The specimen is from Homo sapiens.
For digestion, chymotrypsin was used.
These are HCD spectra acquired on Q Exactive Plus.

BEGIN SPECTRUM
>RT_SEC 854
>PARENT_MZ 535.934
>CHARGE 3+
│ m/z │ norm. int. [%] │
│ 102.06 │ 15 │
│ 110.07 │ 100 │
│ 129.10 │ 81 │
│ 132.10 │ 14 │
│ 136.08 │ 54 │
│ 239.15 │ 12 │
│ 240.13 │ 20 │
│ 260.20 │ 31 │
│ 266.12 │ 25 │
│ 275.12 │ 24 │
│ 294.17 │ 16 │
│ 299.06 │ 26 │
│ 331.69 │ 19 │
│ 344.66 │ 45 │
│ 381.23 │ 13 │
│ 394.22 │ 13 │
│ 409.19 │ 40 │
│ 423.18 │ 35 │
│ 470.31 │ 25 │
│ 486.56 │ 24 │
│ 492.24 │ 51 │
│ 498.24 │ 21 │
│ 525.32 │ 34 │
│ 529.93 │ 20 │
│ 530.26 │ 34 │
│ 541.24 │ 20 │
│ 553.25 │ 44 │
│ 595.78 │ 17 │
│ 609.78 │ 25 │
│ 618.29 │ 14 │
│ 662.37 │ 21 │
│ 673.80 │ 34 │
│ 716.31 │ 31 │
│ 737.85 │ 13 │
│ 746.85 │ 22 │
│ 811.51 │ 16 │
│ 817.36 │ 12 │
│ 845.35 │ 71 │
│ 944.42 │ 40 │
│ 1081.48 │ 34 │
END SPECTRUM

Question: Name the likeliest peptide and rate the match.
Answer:
1) RHDSGYEVHHQKL (near certain, 99%)

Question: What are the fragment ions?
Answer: H immonium 110.07, b7 845.35, Y immonium 136.08, b5 553.25, b8 944.42, b3 409.19, b7^2 423.18, b9 1081.48, p-NH3^3 530.26, b11^2 673.80, y4 525.32, b6 716.31, y2 260.20, internal-HQ 266.12, b10^2 609.78, internal-HH 275.12, y5 662.37, b9^2 541.24, p-H2O^3 529.93, y5^2 331.69, b2 294.17, E immonium 102.06, y1 132.10, internal-HQK 394.22, b12^2 737.85, y6^2 381.23, a7 817.36

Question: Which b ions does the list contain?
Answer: b2, b3, b5, b6, b7, b8, b9, b10, b11 and b12.

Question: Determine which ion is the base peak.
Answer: mz=110.07; ion=H immonium; description=the immonium ion of histidine

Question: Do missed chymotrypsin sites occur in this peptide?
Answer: The count is 1, after Y6.

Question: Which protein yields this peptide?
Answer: Amyloid-beta precursor protein (APP, P05067), residues 676 to 688.